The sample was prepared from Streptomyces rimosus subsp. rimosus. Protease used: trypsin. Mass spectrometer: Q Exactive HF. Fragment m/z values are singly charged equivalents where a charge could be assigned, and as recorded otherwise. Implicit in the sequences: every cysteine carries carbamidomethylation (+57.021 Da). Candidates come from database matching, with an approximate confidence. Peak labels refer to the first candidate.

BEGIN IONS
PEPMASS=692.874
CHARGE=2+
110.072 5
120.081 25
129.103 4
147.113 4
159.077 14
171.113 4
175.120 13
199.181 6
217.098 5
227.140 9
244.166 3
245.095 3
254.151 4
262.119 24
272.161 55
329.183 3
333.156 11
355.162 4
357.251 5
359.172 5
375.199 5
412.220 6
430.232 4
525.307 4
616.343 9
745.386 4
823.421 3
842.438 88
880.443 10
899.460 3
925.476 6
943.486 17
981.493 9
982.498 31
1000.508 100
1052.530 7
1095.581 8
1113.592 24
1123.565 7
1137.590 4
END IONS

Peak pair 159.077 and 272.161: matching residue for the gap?
That is a gap of 113.084, so it matches leucine or isoleucine (L/I) (residue mass 113.084).

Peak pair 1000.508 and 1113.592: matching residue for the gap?
The distance between the peaks is 113.084, which fits the residue mass of leucine or isoleucine (L/I), 113.084.

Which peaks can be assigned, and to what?
175.120 = y1 +R, 375.199 = y3 +AE, 616.343 = y5 +QI, 745.386 = y6 +E, 842.438 = y7 +P, 943.486 = y8 +T, 1000.508 = y9 +G, 1113.592 = y10 +I, 159.077 = b2 +TG, 272.161 = b3 +L, 925.476 = y8-H2O, 982.498 = y9-H2O, 1095.581 = y10-H2O, 254.151 = b3-H2O, 525.307 = b6-H2O, 880.443 = b9-NH3, 244.166 = a3, 171.113 = int(GL), 355.162 = int(PEQ)

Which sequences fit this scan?
TGLIGTPEQIAER, secure, 99%

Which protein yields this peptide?
Alkanesulfonate monooxygenase (ssuD7, A0ABY3ZF93), residues 329 to 341 (not unique: other genes encoding it, 1).

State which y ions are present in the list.
y1, y3, y5, y6, y7, y8, y9 and y10.